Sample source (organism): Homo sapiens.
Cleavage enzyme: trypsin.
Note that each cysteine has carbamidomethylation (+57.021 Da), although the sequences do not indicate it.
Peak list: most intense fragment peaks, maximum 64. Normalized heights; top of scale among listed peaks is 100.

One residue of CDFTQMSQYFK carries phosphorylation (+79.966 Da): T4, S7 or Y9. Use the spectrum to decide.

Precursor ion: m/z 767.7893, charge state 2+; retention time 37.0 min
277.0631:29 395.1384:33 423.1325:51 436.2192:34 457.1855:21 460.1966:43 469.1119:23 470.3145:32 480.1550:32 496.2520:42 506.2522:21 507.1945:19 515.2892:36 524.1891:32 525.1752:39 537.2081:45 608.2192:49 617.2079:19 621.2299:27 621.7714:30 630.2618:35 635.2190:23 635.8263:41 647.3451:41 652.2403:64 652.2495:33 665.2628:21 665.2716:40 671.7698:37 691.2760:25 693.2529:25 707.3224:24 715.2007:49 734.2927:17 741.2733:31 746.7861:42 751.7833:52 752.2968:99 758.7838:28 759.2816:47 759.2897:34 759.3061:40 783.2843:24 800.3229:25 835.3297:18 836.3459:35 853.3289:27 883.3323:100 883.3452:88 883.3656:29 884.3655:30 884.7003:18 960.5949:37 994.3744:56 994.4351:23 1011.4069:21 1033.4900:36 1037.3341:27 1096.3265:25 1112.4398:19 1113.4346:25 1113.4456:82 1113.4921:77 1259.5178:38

Y9 bears the modification, and the peptide is CDFTQMSQY[+79.9663]FK. y3 at 537.2081 and y4 at 665.2716 can be matched with the modification on Y9, but not with it on S7. The ion evidence from b5 at 652.2403, y5 at 752.2968 and y6 at 883.3452 matches a modified Y9 and not a modification on T4.

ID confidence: very strong
Fragment assignments:
- a3, 395.1384
- b3, 423.1325
- b4, 524.1891
- y3, 537.2081
- y9^2+, 630.2618
- b5-NH3, 635.2190
- b5, 652.2403
- y4, 665.2716
- y5-H2O, 734.2927
- y5, 752.2968
- prec-H2O^2+, 758.7838
- prec-NH3^2+, 759.2816
- prec-H2O^2+ 13C, 759.2897
- b6, 783.2843
- y6, 883.3452
- y7-NH3, 994.3744
- y7, 1011.4069
- y8, 1112.4398
- y8 13C, 1113.4346
- y9, 1259.5178